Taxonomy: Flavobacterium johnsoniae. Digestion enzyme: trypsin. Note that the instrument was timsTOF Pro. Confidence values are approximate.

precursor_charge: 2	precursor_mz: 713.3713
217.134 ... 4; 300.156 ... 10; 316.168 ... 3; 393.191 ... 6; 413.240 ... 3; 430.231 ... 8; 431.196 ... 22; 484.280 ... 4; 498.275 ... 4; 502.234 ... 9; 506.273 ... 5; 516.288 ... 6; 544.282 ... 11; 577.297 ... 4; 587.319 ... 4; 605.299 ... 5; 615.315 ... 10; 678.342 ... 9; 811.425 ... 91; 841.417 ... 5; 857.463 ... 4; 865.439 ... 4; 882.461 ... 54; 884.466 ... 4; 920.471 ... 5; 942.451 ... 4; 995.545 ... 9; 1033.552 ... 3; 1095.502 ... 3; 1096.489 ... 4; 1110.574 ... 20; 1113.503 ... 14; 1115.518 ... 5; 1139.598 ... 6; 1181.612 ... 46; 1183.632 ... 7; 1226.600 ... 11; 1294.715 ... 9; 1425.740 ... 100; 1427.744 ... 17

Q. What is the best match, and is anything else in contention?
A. MIADIAPAHISMR (confidence 99%)

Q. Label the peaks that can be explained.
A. a2+ = 217.134; internal IAD = 300.156; b3+ = 316.168; y3+ = 393.191; internal IADI = 413.240; b4+ = 431.196; y9++ = 498.275; y4+ = 506.273; a5+ = 516.288; b5+ = 544.282; a6+ = 587.319; b6+ = 615.315; y7+ = 811.425; y8-NH3+ = 865.439; y8+ = 882.461; b9+ = 920.471; y9+ = 995.545; b10+ = 1033.552; y10+ = 1110.574; y11+ = 1181.612; precursor+ = 1425.740
Probable co-eluting peptide: TVLGNTYTFPDAK (2+), giving y4+ = 430.231; y5+ = 577.297; y6+ = 678.342; y8+ = 942.451; y11+ = 1226.600